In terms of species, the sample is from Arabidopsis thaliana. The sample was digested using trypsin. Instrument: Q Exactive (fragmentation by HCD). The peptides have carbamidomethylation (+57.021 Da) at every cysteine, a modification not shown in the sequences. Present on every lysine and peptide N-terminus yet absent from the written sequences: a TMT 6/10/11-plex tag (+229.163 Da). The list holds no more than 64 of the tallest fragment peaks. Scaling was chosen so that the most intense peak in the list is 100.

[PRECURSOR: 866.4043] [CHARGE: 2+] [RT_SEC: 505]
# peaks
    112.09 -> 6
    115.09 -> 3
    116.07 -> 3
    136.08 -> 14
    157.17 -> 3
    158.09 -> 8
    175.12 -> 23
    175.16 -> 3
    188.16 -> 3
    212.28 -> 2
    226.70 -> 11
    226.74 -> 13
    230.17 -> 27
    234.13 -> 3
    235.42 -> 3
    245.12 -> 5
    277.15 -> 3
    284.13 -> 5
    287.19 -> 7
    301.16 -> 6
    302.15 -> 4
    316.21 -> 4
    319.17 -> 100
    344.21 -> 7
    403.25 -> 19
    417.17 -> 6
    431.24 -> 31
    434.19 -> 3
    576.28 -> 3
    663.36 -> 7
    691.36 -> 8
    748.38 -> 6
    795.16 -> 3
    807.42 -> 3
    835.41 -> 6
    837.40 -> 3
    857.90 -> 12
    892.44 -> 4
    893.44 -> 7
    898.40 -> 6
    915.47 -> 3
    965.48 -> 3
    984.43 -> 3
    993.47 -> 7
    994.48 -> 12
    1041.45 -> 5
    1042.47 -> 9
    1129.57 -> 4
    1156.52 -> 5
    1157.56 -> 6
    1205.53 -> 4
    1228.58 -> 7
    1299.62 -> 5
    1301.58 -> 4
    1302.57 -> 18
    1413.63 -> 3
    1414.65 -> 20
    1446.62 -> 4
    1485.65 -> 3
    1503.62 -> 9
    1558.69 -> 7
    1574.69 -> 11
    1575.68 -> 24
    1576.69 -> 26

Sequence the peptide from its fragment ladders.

Given a precursor m/z of 866.4043 and a charge of 2+, the neutral mass equals 1730.794 Da.

y series (read from the C-terminus; start 19.018, water plus a proton):
y1 175.12: +156.10 = R
y3 319.17: +144.05 = tentatively G + S, order unknown
y4 434.19: +115.02 = D
y6 576.28: +142.09 = maybe A + A
y? 984.43: +408.15 = a stretch of undetermined residues
y? 1041.45: +57.02 = G
y? 1301.58: +260.13 = tentatively L/I + M(+15.99), or P + Y, order unknown
MH+ exceeds the last y ion by 430.22, corresponding to tentatively N + S, after taking off the terminal +229.16, order unknown

b ladder from the N-terminus, baseline proton = 1.007:
b1 287.19: +286.18 = G with the terminal +229.16
b2 344.21: +57.02 = G
b3 431.24: +87.03 = S
b5 691.36: +260.12 = tentatively L/I + M(+15.99), or P + Y, order unknown
b6 748.38: +57.02 = G
b7 835.41: +87.03 = S
b8 892.44: +57.03 = G
b9 993.47: +101.03 = T
b10 1156.52: +163.05 = Y
b? 1413.63: +257.11 = tentatively A + W, or E + Q, order unknown
Subtract the last b ion from the whole peptide (MH+, less water): 300.16 = a stretch of undetermined residues

That gives GGS[260.12]GSGTY[142.09]D[144.05]R; these steps do not settle the rest.

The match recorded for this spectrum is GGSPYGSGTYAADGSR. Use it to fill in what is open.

260.12 Da is PY, whose residues add up to 260.116.
142.09 Da is AA, whose residues add up to 142.074.
144.05 Da is GS, whose residues add up to 144.053.
Its calculated mass is 1730.806 Da, and the precursor gives 1730.794.

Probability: 0.99
What each peak is: y1 (175.12); y3 (319.17); y4 (434.19); y6 (576.28); y10 (984.43); y11 (1041.45); y13 (1301.58); b1 (287.19); b2 (344.21); b3 (431.24); b5 (691.36); b6 (748.38); b7 (835.41); b8 (892.44); b9 (993.47); b10 (1156.52); b13 (1413.63); y1-NH3 (158.09); y2-NH3 (245.12); y3-H2O (301.16); y3-NH3 (302.15); y4-NH3 (417.17); a2 (316.21); a3 (403.25); a5 (663.36); a7 (807.42); a9 (965.48); p-NH3++ (857.90); imm. R-NH3 (112.09); imm. Y (136.08); whole tag (230.17)